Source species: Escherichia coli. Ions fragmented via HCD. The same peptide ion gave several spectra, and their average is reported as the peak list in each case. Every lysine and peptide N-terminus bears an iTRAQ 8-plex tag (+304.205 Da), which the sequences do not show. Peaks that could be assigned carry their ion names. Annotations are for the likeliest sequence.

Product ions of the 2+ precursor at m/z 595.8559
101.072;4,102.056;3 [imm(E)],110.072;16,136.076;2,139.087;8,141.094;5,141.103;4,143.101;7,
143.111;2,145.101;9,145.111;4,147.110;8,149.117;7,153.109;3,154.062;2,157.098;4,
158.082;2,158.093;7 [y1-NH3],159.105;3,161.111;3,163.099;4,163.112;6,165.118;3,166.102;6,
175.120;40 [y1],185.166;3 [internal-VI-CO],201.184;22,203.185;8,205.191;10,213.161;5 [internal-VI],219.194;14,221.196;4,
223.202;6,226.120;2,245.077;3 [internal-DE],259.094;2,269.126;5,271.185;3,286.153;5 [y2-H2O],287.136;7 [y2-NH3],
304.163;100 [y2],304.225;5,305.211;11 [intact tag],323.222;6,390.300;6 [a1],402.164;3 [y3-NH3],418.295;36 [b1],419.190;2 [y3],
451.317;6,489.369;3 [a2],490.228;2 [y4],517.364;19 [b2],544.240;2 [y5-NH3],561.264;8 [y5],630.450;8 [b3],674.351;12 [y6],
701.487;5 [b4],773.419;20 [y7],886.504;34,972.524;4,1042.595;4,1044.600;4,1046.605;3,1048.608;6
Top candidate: LVIAADER
Confidence: 99%
Elemental formula: C45[13C]7H91N14[15N]O16 | Share of listed intensity explained: 54% | Backbone bonds with an ion: 7 of 7 | Protein match: Protein/nucleic acid deglycase 1 (hchA, P31658) | Location: 52-59 | Taxon: Escherichia coli | Residues the ladder does not order: none